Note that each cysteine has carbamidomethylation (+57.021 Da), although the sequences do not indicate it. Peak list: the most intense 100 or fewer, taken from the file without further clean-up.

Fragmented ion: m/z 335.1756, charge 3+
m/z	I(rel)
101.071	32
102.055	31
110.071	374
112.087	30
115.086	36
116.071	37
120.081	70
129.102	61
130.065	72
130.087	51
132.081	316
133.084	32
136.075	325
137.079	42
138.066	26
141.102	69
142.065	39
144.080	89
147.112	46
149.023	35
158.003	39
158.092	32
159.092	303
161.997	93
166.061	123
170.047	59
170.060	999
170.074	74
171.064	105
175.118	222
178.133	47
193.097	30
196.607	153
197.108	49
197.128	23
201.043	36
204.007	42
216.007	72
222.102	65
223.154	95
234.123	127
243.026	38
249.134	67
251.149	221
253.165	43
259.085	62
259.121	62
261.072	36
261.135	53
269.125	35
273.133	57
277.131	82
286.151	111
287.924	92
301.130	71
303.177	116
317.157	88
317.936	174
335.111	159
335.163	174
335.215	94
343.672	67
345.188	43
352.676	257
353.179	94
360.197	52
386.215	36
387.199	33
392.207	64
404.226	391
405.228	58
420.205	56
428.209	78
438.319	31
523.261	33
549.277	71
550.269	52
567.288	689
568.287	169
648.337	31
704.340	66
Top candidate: WLHYTQR
Chance of being right: 99%
Modified residues: none
Molecular formula: C47H66N14O11
Theoretical neutral mass: 1002.5035 Da
Bonds covered: 5 of 6
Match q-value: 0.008
Protein match: Alpha-sarcoglycan (Sgca, P82350)
Location: 75-81
Organism: Mus musculus
Residues whose order the peaks leave open: W1-L2
Annotation:
mz,ion
101.071,Q immonium
110.071,H immonium
112.087,R-NH3 immonium
136.075,Y immonium
137.079,Y immonium isotope
158.092,y1-NH3
159.092,W immonium
175.118,y1
223.154,int. LH-CO
251.149,int. LH
273.133,int. HY-CO
286.151,y2-NH3
301.130,int. HY
303.177,y2
343.672,y5-H2O++
352.676,y5++
353.179,y5++ isotope
386.215,y3-H2O
387.199,y3-NH3
404.226,y3
405.228,y3 isotope
549.277,y4-H2O
567.288,y4
568.287,y4 isotope
704.340,y5

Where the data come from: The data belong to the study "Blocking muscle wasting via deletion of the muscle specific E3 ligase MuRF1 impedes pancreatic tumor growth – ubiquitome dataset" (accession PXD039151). Organism: Mus musculus. Conditions of this sample: material: tibialis anterior muscle (pooled); extract: diGly (K-ε-GG) ubiquitin remnant peptide enrichment. The digestion used trypsin. Precursors were fragmented using HCD; instrument: Orbitrap Fusion Lumos.